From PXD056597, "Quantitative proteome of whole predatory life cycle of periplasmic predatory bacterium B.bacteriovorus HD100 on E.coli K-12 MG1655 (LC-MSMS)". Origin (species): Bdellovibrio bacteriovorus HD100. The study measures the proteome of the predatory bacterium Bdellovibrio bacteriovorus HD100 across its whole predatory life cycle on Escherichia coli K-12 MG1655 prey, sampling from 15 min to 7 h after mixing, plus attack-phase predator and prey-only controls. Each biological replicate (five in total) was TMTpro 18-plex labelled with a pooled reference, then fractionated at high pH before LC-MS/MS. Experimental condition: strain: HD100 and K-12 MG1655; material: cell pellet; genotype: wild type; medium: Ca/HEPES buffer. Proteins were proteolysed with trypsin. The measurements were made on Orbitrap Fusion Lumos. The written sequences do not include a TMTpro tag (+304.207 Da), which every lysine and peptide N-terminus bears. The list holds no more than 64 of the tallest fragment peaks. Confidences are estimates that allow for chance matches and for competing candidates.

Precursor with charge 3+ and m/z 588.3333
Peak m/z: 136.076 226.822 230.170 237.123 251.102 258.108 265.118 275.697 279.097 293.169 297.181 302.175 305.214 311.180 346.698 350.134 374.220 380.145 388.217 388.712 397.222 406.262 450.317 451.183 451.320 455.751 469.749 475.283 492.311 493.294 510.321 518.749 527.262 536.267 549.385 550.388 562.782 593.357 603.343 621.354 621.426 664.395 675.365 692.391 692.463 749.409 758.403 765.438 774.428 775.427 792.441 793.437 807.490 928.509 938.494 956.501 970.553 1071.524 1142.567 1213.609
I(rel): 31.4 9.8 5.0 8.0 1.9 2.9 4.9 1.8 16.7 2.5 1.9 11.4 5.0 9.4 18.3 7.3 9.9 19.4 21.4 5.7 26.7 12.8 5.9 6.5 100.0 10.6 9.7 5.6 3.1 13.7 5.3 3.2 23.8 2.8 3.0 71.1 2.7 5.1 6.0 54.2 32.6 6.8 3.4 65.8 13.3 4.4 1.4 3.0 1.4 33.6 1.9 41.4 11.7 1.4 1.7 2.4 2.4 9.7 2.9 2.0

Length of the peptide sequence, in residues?
Residues: 11.

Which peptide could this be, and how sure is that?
{"TSQATYDAAVK": 0.99}

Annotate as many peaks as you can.
451.320: y1
550.388: y2
692.391: b4
621.354: b3
793.437: b5
775.427: b5-H2O
621.426: y3
136.076: imm. Y
380.145: int(TYD)
279.097: int(YD)
493.294: b2
692.463: y4
406.262: b1
807.490: y5
1071.524: b7
237.123: int(TY-CO)
350.134: int(YDA)
664.395: a4
451.183: int(ATYD)
603.343: b3-H2O
475.283: b2-H2O
593.357: a3
305.214: cleaved tag
265.118: int(TY)
675.365: b4-NH3
765.438: a5
258.108: int(DAA)
1142.567: b8
956.501: b6
970.553: y6
1213.609: b9
251.102: int(YD-CO)
275.697: y2++
938.494: b6-H2O
928.509: a6